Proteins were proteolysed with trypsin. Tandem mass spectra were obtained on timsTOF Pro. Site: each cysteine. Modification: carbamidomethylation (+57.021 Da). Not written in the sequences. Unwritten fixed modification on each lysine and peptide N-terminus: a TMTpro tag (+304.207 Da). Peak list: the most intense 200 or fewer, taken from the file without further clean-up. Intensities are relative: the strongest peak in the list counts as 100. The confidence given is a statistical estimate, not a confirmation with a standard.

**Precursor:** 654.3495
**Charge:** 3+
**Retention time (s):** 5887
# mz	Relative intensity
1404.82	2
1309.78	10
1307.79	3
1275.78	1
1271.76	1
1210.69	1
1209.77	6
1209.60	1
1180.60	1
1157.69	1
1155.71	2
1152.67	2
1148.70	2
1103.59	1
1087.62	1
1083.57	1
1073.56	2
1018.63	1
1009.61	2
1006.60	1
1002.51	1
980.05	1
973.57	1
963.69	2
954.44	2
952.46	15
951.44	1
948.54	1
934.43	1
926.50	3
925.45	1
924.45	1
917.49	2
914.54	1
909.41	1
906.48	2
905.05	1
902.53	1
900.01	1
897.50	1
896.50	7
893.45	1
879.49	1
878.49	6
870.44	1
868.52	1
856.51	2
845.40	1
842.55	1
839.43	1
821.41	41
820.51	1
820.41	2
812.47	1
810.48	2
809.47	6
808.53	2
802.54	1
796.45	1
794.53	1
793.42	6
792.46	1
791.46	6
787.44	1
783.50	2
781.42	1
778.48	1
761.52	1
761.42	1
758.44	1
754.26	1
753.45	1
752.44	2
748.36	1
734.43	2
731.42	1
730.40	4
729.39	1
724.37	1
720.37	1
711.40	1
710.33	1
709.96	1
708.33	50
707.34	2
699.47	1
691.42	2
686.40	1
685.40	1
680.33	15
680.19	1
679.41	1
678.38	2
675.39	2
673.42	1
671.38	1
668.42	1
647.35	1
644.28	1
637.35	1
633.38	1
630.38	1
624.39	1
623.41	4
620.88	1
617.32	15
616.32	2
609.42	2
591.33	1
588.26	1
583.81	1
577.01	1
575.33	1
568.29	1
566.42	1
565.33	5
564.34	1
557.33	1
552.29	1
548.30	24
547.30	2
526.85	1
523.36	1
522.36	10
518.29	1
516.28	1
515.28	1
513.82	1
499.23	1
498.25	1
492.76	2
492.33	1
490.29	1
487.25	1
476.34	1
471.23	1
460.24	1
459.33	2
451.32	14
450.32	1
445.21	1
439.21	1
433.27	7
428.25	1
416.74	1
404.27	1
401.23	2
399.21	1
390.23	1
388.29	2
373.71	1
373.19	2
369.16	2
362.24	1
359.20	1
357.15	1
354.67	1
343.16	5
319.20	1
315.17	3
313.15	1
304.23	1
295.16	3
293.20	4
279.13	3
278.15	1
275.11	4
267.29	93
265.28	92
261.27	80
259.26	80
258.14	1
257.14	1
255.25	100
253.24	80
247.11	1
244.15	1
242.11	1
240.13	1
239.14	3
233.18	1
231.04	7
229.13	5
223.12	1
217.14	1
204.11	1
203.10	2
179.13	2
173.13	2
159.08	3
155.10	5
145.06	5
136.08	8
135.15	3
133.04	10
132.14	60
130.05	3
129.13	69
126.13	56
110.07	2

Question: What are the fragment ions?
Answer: 126.13 [reporter], 129.13 [reporter], 132.14 [reporter], 133.04 [immonium C(cam)], 135.15 [reporter], 258.14 [int. LSG], 362.24 [b1], 433.27 [b2], 451.32 [y1], 522.36 [y2], 523.36 [y2 13C], 548.30 [b3], 623.41 [y3], 680.33 [a4], 708.33 [b4], 734.43 [y4-18], 752.44 [y4], 753.45 [y4 13C], 791.46 [y5-18], 792.46 [y5-18 13C], 793.42 [a5], 809.47 [y5], 821.41 [b5], 878.49 [y6-18], 879.49 [y6-18 13C], 896.50 [y6], 897.50 [y6 13C], 934.43 [b6-18], 952.46 [b6], 1209.60 [b9]

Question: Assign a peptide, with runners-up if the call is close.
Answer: GADCIMLSGETAK
Confidence: very high